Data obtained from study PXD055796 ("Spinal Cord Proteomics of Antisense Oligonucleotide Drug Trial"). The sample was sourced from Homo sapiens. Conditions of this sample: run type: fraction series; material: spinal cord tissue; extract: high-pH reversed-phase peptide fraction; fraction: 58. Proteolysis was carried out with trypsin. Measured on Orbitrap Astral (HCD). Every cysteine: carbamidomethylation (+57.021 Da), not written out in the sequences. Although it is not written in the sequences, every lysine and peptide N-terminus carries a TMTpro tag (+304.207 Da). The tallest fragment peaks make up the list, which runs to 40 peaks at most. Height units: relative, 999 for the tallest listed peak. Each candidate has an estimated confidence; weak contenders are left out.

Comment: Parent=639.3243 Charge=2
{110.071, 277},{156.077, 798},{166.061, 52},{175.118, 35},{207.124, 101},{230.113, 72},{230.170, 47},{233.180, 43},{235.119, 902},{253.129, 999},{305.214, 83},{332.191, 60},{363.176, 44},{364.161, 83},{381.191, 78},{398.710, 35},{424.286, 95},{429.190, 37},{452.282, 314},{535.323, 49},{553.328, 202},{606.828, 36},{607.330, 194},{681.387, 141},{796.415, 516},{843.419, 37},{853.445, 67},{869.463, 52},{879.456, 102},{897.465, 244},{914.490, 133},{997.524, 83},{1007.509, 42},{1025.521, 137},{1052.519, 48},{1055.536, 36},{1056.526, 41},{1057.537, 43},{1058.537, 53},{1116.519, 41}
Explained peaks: [(156.077, "y1 +H"), (253.129, "y2 +P"), (381.191, "y3 +Q"), (452.282, "b1 +F"), (553.328, "b2 +T"), (681.387, "b3 +Q"), (796.415, "b4 +D"), (897.465, "b5 +T"), (1025.521, "b6 +Q"), (235.119, "y2-18"), (363.176, "y3-18"), (364.161, "y3-17"), (535.323, "b2-18"), (879.456, "b5-18"), (1007.509, "b6-18"), (424.286, "a1"), (869.463, "a5"), (997.524, "a6"), (230.113, "TQ internal"), (110.071, "immonium H"), (305.214, "whole tag")]
Best candidate: FTQDTQPH (prob. 99%)
Monoisotopic mass: 1276.6373 Da
Precursor mass error: -2.5 ppm
Share of listed intensity explained: 82%
Measured neutral mass: 1276.634 Da
Order not fixed by the main ion series: none